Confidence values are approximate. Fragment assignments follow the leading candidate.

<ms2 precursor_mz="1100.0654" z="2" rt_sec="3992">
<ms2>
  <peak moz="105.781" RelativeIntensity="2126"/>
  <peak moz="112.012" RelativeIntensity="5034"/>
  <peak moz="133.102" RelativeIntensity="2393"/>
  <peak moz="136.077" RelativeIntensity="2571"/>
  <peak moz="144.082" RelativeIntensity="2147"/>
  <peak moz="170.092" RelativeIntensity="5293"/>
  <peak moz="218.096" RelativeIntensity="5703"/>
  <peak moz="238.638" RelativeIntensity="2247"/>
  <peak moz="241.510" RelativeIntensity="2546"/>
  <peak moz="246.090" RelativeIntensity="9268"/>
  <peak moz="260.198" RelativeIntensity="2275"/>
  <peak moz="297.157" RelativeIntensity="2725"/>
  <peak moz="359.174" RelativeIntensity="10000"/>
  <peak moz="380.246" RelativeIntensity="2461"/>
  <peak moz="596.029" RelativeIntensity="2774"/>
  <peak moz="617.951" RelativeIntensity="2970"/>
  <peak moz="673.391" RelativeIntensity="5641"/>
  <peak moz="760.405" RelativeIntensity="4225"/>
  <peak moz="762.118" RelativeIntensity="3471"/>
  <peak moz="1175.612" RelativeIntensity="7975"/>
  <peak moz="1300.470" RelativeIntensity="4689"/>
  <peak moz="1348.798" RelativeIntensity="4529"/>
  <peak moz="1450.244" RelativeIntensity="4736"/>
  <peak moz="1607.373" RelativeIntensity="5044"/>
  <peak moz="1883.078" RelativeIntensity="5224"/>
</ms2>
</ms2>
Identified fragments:
260.198 y2+
673.391 y6+
760.405 y7+
1175.612 y11+
246.090 b2+
359.174 b3+
218.096 a2+
136.077 imm Y
First choice: NMLQYFQVNSTISGINELK (highly likely, 90%)
Mods: none | Elemental formula: C97H155N25O31S | Precursor mass error: +5.5 ppm | Matched intensity: 44% | Backbone bonds with an ion: 6 of 18 | Protein match: Alpha-2-macroglobulin domain-containing protein (TPE_2584, S6A540) | Protein positions: 384-402

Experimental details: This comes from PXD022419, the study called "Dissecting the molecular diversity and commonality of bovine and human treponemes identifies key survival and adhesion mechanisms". The sample: organism: Treponema pedis; material: cell pellet. Protein cleavage by trypsin. The measurements were made on Q Exactive.